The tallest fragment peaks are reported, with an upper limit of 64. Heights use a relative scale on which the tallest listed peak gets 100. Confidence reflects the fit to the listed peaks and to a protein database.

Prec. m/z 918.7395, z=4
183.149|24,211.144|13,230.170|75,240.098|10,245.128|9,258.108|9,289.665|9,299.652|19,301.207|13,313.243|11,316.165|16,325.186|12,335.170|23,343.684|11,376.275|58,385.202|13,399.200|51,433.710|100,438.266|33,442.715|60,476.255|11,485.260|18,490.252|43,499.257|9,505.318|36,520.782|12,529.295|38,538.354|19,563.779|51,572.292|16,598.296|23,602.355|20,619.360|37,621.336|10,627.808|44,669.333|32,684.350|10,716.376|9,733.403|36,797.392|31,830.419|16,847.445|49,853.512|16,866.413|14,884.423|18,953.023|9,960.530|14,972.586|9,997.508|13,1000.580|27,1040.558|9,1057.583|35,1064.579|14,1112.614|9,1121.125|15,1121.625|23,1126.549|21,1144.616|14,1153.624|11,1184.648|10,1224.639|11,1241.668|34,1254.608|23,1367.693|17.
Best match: [TMT6plex]-AHC[Carbamidomethyl]AQSIEQLPM[Oxidation]K[TMT6plex]PFAFPSPLNNNEK[TMT6plex]
P(correct): 98%
Other contenders: -
Mods: a TMT 6/10/11-plex tag on the N-terminus, carbamidomethylation on C3, oxidation on M12, a TMT 6/10/11-plex tag on K13 and a TMT 6/10/11-plex tag on K26 | Formula: C155[13C]12H262N39[15N]3O46S2 | Monoisotopic mass: 3670.9208 Da | Explained intensity: 83% | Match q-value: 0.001 | Residues the ladder does not order: P11-F17
Marked peaks: 433.710 [b6-H2O²⁺] | 230.170 [cleaved tag] | 442.715 [b6²⁺] | 376.275 [y1] | 399.200 [b5²⁺] | 563.779 [b8²⁺] | 847.445 [y5] | 627.808 [b9²⁺] | 490.252 [b7-H2O²⁺] | 529.295 [y7²⁺] | 619.360 [y3] | 733.403 [y4] | 505.318 [y2] | 1057.583 [y7] | 1241.668 [y9] | 438.266 [b2] | 669.333 [b4] | 797.392 [b5] | 183.149 [internal LP-CO] | 1254.608 [b9] | 335.170 [b4²⁺] | 598.296 [b3] | 1126.549 [b8] | 602.355 [internal PM[Oxidation]K[TMT6plex]] | 299.652 [b3²⁺] | 884.423 [b6] | 1367.693 [b10] | 830.419 [y5-NH3] | 316.165 [internal PFA] | 866.413 [b6-H2O] | 960.530 [y6] | 1144.616 [y8] | 211.144 [internal LP] | 997.508 [b7] | 301.207 [b1] | 325.186 [internal PLN] | 520.782 [y7-NH3²⁺] | 1224.639 [y9-NH3] | 684.350 [b10²⁺] | 240.098 [internal EQ-H2O] | 621.336 [y9²⁺] | 1040.558 [y7-NH3] | 245.128 [internal PF] | 258.108 [internal EQ] | 716.376 [y4-NH3] | 499.257 [b7²⁺]

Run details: Species sampled: Haliotis discus hannai. Conditions of this sample: run type: fraction series; material: cerebral ganglion; time of day: 00:00 (group D) and 12:00 (group L) mixed in TMT set. The peptides result from digestion with trypsin. The fragmentation method was HCD, and the measurements were made on LTQ FT.